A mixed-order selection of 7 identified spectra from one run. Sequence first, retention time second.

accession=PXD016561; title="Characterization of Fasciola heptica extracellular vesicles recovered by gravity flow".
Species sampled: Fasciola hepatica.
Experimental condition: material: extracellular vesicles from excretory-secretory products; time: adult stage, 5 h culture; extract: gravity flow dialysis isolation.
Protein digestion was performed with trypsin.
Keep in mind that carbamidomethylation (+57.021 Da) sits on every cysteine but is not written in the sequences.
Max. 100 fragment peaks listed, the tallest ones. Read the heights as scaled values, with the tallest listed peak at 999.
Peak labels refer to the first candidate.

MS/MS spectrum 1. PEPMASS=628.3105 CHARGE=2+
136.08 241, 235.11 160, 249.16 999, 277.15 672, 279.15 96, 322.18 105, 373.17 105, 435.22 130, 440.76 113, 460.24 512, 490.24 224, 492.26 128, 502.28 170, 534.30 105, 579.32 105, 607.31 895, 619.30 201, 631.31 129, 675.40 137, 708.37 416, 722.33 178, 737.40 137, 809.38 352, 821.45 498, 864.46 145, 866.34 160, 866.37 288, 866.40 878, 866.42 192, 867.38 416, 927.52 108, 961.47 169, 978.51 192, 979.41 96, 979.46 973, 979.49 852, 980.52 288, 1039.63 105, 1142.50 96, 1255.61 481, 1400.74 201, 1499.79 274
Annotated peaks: 249.16 a2, 979.46 y9, 607.31 y5, 866.40 y8, 277.15 b2, 460.24 y4, 1255.61 precursor, 809.38 y7, 490.24 y9^2, 619.30 precursor-H2O^2, 722.33 y6, 961.47 y9-H2O, 631.31 b6-H2O, 373.17 internal LGSD, 534.30 b5
Suggested sequence: YLLGSDFPGMR 0.99
Retention time: 102.8 min

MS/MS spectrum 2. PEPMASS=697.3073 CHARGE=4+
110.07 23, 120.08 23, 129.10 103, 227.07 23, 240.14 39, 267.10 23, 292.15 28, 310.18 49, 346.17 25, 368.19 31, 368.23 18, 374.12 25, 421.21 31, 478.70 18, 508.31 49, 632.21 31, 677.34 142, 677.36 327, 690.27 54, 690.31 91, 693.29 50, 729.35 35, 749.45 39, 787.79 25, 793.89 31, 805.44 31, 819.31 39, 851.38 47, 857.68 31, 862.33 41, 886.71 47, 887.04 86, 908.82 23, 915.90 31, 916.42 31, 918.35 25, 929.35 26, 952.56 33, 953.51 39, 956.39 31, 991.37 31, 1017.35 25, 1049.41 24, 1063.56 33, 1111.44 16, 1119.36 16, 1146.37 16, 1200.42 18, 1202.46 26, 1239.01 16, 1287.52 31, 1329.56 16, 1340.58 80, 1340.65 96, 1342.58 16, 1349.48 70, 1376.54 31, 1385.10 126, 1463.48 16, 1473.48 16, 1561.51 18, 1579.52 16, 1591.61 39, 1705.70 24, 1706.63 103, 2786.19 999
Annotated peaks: 2786.19 precursor, 677.36 y6, 1706.63 b14, 129.10 y1-H2O, 690.31 b6, 310.18 y2, 851.38 y14^2, 886.71 y22^3, 240.14 internal PAA, 1591.61 b13, 729.35 y12^2, 1063.56 y9-NH3, 915.90 y15^2, 991.37 b16^2, 368.19 internal PAAQ, 421.21 y3-NH3, 793.89 y13^2, 857.68 y21^3, 956.39 b8, 374.12 internal EDE, 787.79 b13-NH3^2, 110.07 immonium H, 120.08 immonium F, 908.82 b15-H2O^2, 368.23 internal KPAA, 478.70 b8^2, 1239.01 b21^2, 1329.56 y22^2
Suggested sequence: KSETEDEHEDEFDDQFKPAAQYK 0.99
Retention time: 49.1 min

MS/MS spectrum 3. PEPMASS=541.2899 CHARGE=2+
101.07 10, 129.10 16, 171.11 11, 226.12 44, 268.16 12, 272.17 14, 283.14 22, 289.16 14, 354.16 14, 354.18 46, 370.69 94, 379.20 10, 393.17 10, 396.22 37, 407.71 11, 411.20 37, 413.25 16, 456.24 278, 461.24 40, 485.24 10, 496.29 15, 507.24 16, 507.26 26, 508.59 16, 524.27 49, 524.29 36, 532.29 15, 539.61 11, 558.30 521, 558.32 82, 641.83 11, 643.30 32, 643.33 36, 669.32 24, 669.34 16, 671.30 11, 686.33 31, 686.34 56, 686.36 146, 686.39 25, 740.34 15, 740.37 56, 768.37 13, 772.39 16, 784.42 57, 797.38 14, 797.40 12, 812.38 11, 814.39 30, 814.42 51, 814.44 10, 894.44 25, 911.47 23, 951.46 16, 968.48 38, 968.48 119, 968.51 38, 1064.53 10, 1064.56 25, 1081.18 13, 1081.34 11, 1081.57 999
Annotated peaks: 1081.57 precursor, 558.30 y5, 456.24 y8^2, 686.36 y6, 968.48 y9, 814.42 y7, 461.24 y4, 396.22 b4, 507.26 b5-NH3, 894.44 y8-NH3, 669.32 y6-NH3, 911.47 y8, 951.46 y9-NH3, 532.29 precursor-H2O^2, 289.16 y2, 797.38 y7-NH3, 268.16 b3, 171.11 b2, 407.71 y7^2, 379.20 b4-NH3
Suggested sequence: IGPQQPTANR 0.99
Retention time: 28.6 min

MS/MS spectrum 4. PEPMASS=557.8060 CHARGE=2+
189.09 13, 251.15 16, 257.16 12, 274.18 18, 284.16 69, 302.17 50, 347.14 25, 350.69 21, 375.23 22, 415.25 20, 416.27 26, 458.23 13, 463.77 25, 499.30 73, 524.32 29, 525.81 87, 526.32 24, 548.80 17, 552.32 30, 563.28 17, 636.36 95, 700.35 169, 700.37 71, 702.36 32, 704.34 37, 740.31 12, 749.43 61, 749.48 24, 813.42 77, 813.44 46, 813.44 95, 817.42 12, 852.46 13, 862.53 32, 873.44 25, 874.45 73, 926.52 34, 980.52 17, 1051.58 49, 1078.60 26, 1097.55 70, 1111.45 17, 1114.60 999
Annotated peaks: 1114.60 precursor, 700.35 y5, 636.36 y5-CH4SO, 525.81 precursor-CH4SO^2, 284.16 b3-H2O, 302.17 b3, 813.44 y6, 926.52 y7, 862.53 y7-CH4SO, 552.32 b5, 524.32 a5, 416.27 y3, 463.77 y7^2, 415.25 b4, 274.18 a3, 548.80 precursor-H2O^2
Suggested sequence: STIIHM[Oxidation]LQR 0.99
Retention time: 38.9 min

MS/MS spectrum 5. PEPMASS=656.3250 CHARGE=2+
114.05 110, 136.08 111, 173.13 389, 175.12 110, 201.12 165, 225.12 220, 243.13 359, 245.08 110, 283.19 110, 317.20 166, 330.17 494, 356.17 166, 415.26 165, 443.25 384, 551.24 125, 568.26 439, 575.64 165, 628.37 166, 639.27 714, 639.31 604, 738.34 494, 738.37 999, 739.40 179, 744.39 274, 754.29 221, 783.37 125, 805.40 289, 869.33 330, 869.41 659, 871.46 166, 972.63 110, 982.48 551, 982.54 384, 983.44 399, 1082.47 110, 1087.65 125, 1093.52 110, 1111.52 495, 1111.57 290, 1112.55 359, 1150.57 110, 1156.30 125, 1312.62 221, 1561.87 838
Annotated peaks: 738.37 y6, 869.41 y7, 982.48 y8, 1111.52 y9, 330.17 b3, 568.26 y4, 173.13 a2, 443.25 b4, 744.39 b7, 201.12 b2, 551.24 y4-NH3, 175.12 y1, 1093.52 y9-H2O
Suggested sequence: SIELMVAMFDR 0.99
Retention time: 120.1 min

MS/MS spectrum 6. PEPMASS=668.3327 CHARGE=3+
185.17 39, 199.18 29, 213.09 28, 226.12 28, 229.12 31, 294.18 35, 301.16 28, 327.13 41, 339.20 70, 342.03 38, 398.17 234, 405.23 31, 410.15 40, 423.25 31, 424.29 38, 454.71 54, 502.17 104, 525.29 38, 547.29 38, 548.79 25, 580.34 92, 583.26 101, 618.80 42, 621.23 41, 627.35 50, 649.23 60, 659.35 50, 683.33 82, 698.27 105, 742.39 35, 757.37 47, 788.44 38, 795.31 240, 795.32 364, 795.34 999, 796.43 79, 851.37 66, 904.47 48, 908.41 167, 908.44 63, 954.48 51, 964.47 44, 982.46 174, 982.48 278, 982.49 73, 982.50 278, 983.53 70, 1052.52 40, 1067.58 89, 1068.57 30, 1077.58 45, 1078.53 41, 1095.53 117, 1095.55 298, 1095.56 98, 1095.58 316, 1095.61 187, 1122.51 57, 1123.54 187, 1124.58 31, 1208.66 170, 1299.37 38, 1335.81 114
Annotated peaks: 795.34 y6, 1095.58 b10, 982.48 b9, 398.17 y6^2, 1208.66 b11, 908.41 y7, 698.27 y5, 583.26 y4, 580.34 b5, 1067.58 a10, 796.43 b7, 339.20 b3, 908.44 b8-NH3, 649.23 internal PDCEF, 454.71 y7^2, 1077.58 b10-H2O, 964.47 b9-H2O, 1078.53 y9, 294.18 y2, 213.09 internal PD, 226.12 internal PQ
Suggested sequence: IPQIQTDEGLIPDCEFK 0.99
Retention time: 105.6 min

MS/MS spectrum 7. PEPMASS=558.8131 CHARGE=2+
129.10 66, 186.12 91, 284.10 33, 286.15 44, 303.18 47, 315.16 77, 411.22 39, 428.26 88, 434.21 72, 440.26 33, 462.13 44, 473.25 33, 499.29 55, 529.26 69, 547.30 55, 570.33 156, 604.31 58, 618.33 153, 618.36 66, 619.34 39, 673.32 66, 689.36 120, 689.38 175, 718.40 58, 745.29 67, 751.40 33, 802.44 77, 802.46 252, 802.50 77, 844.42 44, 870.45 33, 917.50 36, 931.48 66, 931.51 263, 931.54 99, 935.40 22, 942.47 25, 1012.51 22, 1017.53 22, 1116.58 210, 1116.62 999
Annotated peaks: 1116.62 precursor, 931.51 y8, 802.46 y7, 689.38 y6, 570.33 b6, 618.33 y5, 186.12 b2, 428.26 b4, 315.16 b3, 434.21 y3, 499.29 b5, 547.30 y4, 303.18 y2, 286.15 y2-NH3, 411.22 b4-NH3
Suggested sequence: GKELAAIMQR 0.99
Retention time: 46.9 min